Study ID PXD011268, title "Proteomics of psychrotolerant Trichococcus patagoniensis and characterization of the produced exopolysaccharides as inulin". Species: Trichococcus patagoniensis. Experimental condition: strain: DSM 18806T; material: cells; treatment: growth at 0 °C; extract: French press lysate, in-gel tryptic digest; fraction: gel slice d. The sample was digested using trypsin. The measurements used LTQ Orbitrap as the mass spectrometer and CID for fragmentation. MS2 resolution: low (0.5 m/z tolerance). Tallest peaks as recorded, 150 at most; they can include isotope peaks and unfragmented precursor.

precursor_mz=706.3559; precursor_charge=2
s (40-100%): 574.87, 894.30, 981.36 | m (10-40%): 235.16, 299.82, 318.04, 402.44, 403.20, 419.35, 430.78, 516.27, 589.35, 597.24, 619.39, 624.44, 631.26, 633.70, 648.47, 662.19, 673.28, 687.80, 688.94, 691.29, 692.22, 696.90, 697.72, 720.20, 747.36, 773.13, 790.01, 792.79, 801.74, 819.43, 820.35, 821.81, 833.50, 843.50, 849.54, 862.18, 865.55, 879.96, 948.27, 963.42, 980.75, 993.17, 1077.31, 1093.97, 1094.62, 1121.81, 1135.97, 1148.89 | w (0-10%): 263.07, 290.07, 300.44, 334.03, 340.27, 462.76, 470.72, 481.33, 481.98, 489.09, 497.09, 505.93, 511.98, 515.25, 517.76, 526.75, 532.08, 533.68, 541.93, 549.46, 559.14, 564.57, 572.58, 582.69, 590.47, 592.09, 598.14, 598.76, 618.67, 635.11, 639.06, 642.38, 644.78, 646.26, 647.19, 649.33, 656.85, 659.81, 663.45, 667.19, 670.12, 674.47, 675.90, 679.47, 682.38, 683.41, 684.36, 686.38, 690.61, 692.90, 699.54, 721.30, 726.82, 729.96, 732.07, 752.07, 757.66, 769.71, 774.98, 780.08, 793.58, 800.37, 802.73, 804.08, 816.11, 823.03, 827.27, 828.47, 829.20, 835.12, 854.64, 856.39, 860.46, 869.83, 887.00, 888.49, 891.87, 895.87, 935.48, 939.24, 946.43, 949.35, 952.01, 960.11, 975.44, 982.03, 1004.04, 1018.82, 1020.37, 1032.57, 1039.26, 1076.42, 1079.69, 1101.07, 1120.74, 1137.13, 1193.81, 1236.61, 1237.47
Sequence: MSVISFQSLEDR 99%
PTMs: none
Molecular formula: C60H98N16O21S
Calculated monoisotopic mass: 1410.6813 Da
Precursor mass error: +11.3 ppm
Matched intensity: 23%
Species: Trichococcus patagoniensis
Assigned peaks:
- 290.07: y2+ or a3+
- 318.04: b3+
- 532.08: y4+
- 597.24: y10++
- 619.39: y5+
- 647.19: b6-H2O+
- 696.90: parent-H2O++
- 747.36: y6+
- 894.30: y7+
- 975.44: b9-H2O+
- 981.36: y8+
- 1076.42: y9-H2O+
- 1094.62: y9+
- 1237.47: b11+